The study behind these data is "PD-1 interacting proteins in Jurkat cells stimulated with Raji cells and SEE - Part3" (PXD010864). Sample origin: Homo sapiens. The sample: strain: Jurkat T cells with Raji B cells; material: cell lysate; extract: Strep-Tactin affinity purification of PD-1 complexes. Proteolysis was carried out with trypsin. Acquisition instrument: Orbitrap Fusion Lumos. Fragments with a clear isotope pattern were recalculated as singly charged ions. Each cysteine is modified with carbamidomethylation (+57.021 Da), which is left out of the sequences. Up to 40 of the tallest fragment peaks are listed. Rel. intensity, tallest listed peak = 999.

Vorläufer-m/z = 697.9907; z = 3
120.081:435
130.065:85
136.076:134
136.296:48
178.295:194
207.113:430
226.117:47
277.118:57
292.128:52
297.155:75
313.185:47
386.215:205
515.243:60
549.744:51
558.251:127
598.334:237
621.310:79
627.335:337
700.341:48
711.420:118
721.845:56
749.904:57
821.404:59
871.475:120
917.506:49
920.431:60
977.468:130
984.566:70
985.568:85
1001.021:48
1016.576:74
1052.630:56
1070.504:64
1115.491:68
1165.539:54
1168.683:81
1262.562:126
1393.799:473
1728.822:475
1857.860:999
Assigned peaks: -
Candidate: unknown
Observed mass: 2090.950 Da